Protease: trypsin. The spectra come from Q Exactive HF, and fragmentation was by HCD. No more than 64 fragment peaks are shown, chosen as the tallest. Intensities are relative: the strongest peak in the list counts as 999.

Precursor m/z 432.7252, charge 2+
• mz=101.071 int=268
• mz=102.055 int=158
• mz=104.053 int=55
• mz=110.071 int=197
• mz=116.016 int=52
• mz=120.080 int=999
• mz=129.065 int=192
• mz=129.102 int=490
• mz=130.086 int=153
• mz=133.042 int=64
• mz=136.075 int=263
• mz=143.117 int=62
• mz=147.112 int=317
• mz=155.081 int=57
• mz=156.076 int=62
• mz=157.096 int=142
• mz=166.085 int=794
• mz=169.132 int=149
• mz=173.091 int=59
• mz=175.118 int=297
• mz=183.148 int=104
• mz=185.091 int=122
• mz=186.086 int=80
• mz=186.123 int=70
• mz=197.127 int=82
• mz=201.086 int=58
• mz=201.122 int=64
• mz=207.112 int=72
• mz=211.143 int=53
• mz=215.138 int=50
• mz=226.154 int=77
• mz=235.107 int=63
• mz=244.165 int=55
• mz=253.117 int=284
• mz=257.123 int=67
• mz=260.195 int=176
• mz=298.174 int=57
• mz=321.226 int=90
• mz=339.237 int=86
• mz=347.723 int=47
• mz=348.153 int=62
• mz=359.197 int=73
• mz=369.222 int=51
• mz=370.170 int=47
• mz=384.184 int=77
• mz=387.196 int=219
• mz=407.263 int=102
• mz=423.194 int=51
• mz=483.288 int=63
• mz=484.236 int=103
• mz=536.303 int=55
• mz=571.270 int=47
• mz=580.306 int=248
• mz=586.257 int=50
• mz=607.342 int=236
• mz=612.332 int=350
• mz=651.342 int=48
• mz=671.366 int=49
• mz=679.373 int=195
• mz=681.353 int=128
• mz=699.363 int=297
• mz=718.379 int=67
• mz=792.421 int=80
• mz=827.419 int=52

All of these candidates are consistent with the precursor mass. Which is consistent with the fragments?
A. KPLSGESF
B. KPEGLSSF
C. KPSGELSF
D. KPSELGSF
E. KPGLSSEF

Best fit: A
b and y ions matched in the spectrum: 7 for A, 5 for B, 5 for C, 5 for D and 4 for E.

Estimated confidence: 0.95
Fragment ions: 102.055 -> E immonium; 120.080 -> F immonium; 166.085 -> y1; 226.154 -> b2; 235.107 -> y2-H2O; 253.117 -> y2; 298.174 -> int PLS; 321.226 -> b3-H2O; 339.237 -> b3; 483.288 -> b5; 484.236 -> int PLSGE; 571.270 -> int PLSGES; 612.332 -> b6; 671.366 -> a7; 681.353 -> b7-H2O; 699.363 -> b7